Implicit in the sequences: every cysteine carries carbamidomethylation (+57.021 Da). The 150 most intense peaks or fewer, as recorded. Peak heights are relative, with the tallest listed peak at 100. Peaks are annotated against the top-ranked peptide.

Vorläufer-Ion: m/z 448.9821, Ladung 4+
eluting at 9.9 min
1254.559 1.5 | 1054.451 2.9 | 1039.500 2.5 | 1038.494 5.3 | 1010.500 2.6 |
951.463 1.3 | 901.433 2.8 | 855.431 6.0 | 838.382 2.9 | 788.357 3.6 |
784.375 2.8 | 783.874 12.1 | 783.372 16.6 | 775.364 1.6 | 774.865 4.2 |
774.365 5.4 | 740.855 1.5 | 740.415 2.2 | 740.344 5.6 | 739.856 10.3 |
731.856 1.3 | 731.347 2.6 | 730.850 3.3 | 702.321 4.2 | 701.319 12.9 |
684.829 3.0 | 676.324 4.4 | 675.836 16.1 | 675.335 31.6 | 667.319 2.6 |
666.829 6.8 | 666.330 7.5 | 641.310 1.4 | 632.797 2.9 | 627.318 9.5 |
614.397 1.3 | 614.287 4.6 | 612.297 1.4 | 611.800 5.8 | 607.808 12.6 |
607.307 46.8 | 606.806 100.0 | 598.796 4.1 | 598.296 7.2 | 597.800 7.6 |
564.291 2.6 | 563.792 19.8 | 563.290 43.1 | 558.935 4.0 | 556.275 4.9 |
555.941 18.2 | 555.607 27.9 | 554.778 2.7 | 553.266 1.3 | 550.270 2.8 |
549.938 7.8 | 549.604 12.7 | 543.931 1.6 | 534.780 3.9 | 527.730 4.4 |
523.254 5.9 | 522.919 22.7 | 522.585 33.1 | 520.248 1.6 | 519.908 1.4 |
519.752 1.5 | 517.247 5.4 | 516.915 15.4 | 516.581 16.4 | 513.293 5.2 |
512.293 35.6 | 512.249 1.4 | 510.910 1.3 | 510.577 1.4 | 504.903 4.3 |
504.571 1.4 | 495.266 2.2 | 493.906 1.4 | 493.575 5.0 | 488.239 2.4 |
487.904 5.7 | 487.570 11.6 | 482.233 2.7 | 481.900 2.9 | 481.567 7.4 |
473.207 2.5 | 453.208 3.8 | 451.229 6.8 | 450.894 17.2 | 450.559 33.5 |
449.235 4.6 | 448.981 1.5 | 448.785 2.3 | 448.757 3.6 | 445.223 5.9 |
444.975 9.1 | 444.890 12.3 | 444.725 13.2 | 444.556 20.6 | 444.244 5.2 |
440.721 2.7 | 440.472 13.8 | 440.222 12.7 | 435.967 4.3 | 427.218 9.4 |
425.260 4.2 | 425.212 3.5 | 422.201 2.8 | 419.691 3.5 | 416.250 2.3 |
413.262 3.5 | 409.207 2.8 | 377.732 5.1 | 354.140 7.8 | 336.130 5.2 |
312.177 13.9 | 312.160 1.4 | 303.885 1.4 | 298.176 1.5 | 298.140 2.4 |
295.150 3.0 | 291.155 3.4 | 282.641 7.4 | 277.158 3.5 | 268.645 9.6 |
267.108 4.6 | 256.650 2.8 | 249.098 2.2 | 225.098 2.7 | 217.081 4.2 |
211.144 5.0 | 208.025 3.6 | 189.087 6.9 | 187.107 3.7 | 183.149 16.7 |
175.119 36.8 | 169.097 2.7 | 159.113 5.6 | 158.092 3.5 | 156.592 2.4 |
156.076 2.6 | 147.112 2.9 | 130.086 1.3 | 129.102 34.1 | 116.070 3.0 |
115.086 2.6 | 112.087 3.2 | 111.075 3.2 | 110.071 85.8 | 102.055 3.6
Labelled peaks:
175.119  y_1
312.177  y_2
156.592  y_2++
425.260  y_3
512.293  y_4
256.650  y_4++
627.318  y_5
855.431  y_7
534.780  y_9++
563.290  y_10++
606.806  y_11++
675.335  y_12++
739.856  y_13++
493.575  y_13+++
783.372  y_14++
522.585  y_14+++
555.607  y_15+++
444.244  b_4
291.155  b_5++
641.310  b_12++
684.829  b_13++
158.092  y_1-NH3
295.150  y_2-NH3
495.266  y_4-NH3
554.778  y_10-NH3++
597.800  y_11-H2O++
666.330  y_12-H2O++
730.850  y_13-H2O++
774.365  y_14-H2O++
211.144  b_2-NH3
298.176  b_3-NH3
427.218  b_4-NH3
282.641  b_5-NH3++
632.797  b_12-NH3++
416.250  a_4
444.725  precursor-NH3++++
448.981  precursor++++
159.113  VS-CO internal
169.097  VS-H2O internal
187.107  VS internal
189.087  SE-CO internal
217.081  SE internal
225.098  HS internal
249.098  EH-H2O internal
267.108  EH internal
336.130  SEH-H2O internal
354.140  SEH internal
453.208  VSEH internal
102.055  imm E
110.071  imm H
112.087  imm R-NH3
111.075  imm H isotope
444.975  precursor-NH3++++ isotope
445.223  precursor-NH3++++ 2nd isotope
493.906  y_13+++ isotope
513.293  y_4 isotope
522.919  y_14+++ isotope
523.254  y_14+++ 2nd isotope
555.941  y_15+++ isotope
556.275  y_15+++ 2nd isotope
563.792  y_10++ isotope
564.291  y_10++ 2nd isotope
607.307  y_11++ isotope
607.808  y_11++ 2nd isotope
666.829  y_12-H2O++ isotope
675.836  y_12++ isotope
731.347  y_13-H2O++ isotope
774.865  y_14-H2O++ isotope
775.364  y_14-H2O++ 2nd isotope
783.874  y_14++ isotope
784.375  y_14++ 2nd isotope
Best hit: KVSEHSGGRDLDSLHR (99%)
PTMs: none; Molecular formula: C73H121N27O26; Intensity explained: 65%; Cleavages seen: 13 of 15; Species: Homo sapiens; Observed mass: 1791.899 Da; Order not fixed by the main ion series: G8-R9, D10-L11

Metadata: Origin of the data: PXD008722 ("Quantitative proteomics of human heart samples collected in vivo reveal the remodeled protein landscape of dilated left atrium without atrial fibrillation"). The biological material was derived from Homo sapiens. Sample details: material: right atrium biopsy; clinical group: mitral valve regurgitation; fraction: 9. Proteins were subjected to digestion with trypsin. Recorded with HCD fragmentation (instrument: Q Exactive).